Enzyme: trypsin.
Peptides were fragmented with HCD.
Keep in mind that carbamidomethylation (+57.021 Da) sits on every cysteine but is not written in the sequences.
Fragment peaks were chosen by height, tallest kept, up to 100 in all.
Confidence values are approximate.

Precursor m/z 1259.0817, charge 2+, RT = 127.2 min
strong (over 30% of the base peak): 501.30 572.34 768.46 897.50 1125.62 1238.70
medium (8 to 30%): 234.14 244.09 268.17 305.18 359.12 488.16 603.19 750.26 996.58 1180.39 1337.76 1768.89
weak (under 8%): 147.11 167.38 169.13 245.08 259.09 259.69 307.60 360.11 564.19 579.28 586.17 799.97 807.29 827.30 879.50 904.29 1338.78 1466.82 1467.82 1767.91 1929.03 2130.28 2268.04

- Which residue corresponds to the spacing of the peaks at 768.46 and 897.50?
  The step is 129.04; glutamate (E) has residue mass 129.04 and matches it.

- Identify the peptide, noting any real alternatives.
  DQDEDFGDEEVIEVEPVAPVASK (confident)

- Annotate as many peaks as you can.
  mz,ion
147.11,y1
234.14,y2
244.09,b2
245.08,int. DE
259.09,int. EE
268.17,int. PVA
305.18,y3
359.12,b3
360.11,int. DED
488.16,b4
501.30,y5
572.34,y6
586.17,b5-NH3
603.19,b5
750.26,b6
768.46,y8
807.29,b7
879.50,y9-H2O
897.50,y9
904.29,b8-H2O
996.58,y10
1125.62,y11
1180.39,b10
1238.70,y12
1337.76,y13
1466.82,y14
1467.82,y14 M+1
1767.91,y17